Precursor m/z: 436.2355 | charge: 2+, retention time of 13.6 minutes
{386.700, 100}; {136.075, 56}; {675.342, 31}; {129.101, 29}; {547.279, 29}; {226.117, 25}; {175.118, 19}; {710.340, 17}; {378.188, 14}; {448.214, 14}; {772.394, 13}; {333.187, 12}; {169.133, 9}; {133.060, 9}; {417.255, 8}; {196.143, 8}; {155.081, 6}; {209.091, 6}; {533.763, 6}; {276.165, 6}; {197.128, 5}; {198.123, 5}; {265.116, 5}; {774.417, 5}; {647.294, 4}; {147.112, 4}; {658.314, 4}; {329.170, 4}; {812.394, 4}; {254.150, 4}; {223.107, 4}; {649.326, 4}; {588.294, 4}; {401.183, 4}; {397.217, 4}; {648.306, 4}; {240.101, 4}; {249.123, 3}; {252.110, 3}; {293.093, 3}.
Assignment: VPQVDGTR
Estimated confidence: confident
Other contenders: none found
Mods: none
Calculated monoisotopic mass: 870.4559 Da
Precursor error: +0.6 ppm
Cleavages seen: 7 of 7
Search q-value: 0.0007
Organism: Caenorhabditis elegans
Measured neutral mass: 870.456 Da
Stretches of unproven order: none
What each peak is:
169.13 → a2
175.12 → y1
197.13 → b2
198.12 → int. PQ-CO
226.12 → int. PQ
276.17 → y2
329.17 → y6-H2O 2+
333.19 → y3
378.19 → y7-NH3 2+
386.70 → y7 2+
448.21 → y4
547.28 → y5
658.31 → y6-NH3
675.34 → y6
772.39 → y7

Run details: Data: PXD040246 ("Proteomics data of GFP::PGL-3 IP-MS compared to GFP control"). The sample derives from Caenorhabditis elegans. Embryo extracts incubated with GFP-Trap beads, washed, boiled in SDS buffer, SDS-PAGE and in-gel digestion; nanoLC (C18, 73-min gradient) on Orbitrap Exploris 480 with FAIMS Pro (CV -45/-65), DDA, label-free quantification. Enzyme: trypsin. Instrument: Orbitrap Exploris 480, HCD.